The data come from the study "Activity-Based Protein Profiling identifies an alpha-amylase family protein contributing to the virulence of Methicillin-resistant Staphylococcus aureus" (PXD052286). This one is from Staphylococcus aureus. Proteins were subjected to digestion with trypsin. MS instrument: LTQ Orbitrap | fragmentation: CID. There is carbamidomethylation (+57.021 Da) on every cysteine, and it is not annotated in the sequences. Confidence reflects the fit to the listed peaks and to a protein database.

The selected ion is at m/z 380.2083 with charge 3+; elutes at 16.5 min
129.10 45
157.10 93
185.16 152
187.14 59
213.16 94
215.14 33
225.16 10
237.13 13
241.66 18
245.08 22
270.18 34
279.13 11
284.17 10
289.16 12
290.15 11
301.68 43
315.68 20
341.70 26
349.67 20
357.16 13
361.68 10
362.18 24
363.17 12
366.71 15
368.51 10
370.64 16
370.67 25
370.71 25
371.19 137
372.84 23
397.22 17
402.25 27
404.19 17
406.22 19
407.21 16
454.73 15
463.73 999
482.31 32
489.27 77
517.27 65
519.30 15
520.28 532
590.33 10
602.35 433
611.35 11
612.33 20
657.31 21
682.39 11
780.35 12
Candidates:
* VLDEAEVVHK, firm
PTMs: none | Mass error: +0.1 ppm | Matched intensity: 60% | Backbone bonds with an ion: 7 of 9 | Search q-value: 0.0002 | Neutral mass: 1137.603 Da
Matched peaks: 284.17: y2, 482.31: y4, 241.66: y4++, 611.35: y5, 682.39: y6, 341.70: y6++, 406.22: y7++, 463.73: y8++, 520.28: y9++, 213.16: b2, 657.31: b6, 129.10: y1-H2O, 397.22: y7-H2O++, 454.73: y8-H2O++, 185.16: a2, 237.13: internal VH, 245.08: internal DE